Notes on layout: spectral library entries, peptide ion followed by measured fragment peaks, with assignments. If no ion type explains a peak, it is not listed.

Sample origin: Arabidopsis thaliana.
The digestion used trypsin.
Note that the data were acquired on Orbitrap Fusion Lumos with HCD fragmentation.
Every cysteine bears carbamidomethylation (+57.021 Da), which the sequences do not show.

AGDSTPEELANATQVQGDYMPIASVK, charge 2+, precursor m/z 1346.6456
183.149 48 int PI-CO
199.108 42 int TP
211.144 40 int PI
227.103 151 int PE
244.093 70 b3
246.181 48 y2
282.182 74 int PIA
333.214 183 y3
356.145 338 int PEE
369.214 64 int PIAS
404.251 250 y4
414.162 72 b5-H2O
432.173 59 b5
469.230 222 int PEEL
540.268 132 int PEELA
596.379 37 y6-H2O
614.389 999 y6
654.311 88 int PEELAN
745.429 188 y7
769.303 65 b8-H2O
787.314 67 b8
882.386 68 b9-H2O
900.397 80 b9
908.492 195 y8
953.424 57 b10-H2O
971.435 62 b10
1023.515 60 y9
1080.541 317 y10
1085.480 35 b11
1122.541 47 y21-NH3++
1131.058 37 y21++
1131.562 68 y21++ 13C
1139.495 44 b12-NH3
1156.512 68 b12
1190.584 49 y11-H2O
1191.576 151 y11-NH3
1208.598 274 y11
1307.667 241 y12
1418.699 85 y13-NH3
1435.726 117 y13
1536.773 245 y14
1607.808 142 y15
1704.828 38 y16-NH3
1721.851 162 y16
1792.889 152 y17
1905.970 56 y18
Assignment confidence: 0.99

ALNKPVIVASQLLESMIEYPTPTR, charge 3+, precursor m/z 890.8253
157.133 104 a2
169.133 105 int PV-CO
171.112 116 int VA
175.118 222 y1
185.128 121 b2
197.128 102 int PV
199.107 101 int PT
216.097 150 int SQ
243.135 146 int LE
254.149 237 b5-NH3++
287.137 100 int ASQ
356.194 120 y3-NH3
373.219 272 y3
418.272 205 b8++
453.791 199 b9++
488.299 104 b10-H2O++
497.311 109 b10++
552.334 187 b11-H2O++
554.291 111 y5-NH3
561.335 177 b11++
571.319 919 y5
617.881 206 b12++
734.382 999 y6
736.470 304 b7
835.539 323 b8
845.417 108 y7-H2O
863.427 609 y7
976.510 673 y8
1107.552 264 y9
1121.663 223 b11
1194.581 513 y10
1234.751 119 b12
1436.722 384 y12
Assignment confidence: 0.99

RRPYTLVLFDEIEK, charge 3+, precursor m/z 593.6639
147.112 273 y1
185.164 193 int LV-CO
197.128 144 int TL-H2O
213.159 171 int LV
215.138 75 int TL
243.134 64 int EI
258.144 238 y2-H2O
265.119 65 int YT
276.155 182 y2
389.240 69 y3
443.766 110 b7++
500.308 127 b8++
518.284 81 y4
573.844 81 b9++
587.995 84 precursor-NH3+++
631.356 752 b10++
695.877 999 b11++
752.417 205 b12++
752.922 246 b12++ 13C
780.375 64 y6
802.942 60 y13-H2O++
803.432 102 y13-NH3++
816.941 263 b13++
817.441 370 b13++ 13C
893.467 91 y7
Assignment confidence: 0.99